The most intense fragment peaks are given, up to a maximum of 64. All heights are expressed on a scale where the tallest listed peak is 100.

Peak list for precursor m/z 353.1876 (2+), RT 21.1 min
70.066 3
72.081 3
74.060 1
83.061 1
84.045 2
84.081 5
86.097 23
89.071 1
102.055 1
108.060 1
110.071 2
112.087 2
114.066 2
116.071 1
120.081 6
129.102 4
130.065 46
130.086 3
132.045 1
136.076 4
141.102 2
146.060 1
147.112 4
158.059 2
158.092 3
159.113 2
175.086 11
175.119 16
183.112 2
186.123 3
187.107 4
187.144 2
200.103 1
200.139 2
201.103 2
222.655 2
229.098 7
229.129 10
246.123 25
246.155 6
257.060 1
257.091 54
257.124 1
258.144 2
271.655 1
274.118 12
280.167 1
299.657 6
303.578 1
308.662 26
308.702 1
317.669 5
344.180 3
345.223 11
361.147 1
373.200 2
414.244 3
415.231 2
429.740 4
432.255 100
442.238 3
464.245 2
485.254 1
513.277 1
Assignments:
- y4, 432.26
- a3, 246.12
- Imm-L/I, 86.10
- y1, 175.12
- b3, 274.12
- y3, 345.22
- y1-17, 158.09
- parent-18^2+, 344.18
- y4-18, 414.24
- y4-17, 415.23
- Imm-R-17, 112.09
- internal SGL, 258.14
- b4, 361.15
Best hit: MAASGLR
Confidence: 60%
Precursor neutral mass: 704.361 Da

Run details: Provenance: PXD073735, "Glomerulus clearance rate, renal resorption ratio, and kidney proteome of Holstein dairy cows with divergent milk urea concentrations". Sample: Bos taurus. Conditions of this sample: strain: German Holstein; material: kidney cortex and medulla; medium: total mixed ration, 15% crude protein. Proteolytic enzyme: trypsin. The experiment used Q Exactive HF as its mass spectrometer.